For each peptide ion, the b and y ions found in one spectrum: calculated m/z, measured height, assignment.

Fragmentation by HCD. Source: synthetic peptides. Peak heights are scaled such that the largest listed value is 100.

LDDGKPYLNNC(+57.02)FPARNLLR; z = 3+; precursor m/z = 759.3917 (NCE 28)
175.119 3 y1
229.118 2 b2
344.145 2 b3
401.167 3 b4
529.262 4 b5
687.857 2 y11^2
744.399 3 y12^2
825.930 3 y13^2
874.457 100 y14^2
938.504 1 y15^2
967.015 2 y16^2
1024.528 3 y17^2
1082.042 1 y18^2

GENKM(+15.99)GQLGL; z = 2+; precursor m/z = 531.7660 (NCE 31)
132.102 52 y1
187.071 37 b2
189.123 100 y2
301.114 5 b3
302.207 22 y3
317.137 6 b6^2
381.166 9 b7^2
429.209 12 b4
437.708 5 b8^2
576.245 10 b5
633.266 8 b6
761.325 56 b7
874.409 19 b8
876.461 25 y8
931.430 12 b9

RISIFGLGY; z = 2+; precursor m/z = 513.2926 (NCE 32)
182.081 79 y1
239.103 84 y2
270.192 1 b2
309.192 2 b5^2
337.703 3 b6^2
352.187 3 y3
357.224 3 b3
409.208 1 y4
470.309 16 b4
617.377 17 b5
674.398 100 b6
787.482 80 b7
844.504 60 b8

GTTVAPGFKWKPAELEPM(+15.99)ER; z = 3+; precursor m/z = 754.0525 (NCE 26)
175.119 2 y1
260.124 4 b3
359.193 12 b4
430.230 15 b5
544.258 18 y9^2
548.250 11 y4
608.306 3 y10^2
677.292 4 y5
765.393 3 y12^2
790.376 6 y6
856.954 2 b16^2
867.438 8 y14^2
915.964 100 y15^2
951.483 44 y16^2
990.456 4 y8
1001.017 8 y17^2
1045.547 3 b10
1051.541 5 y18^2
1087.509 21 y9
1173.641 7 b11
1215.604 3 y10
1401.683 3 y11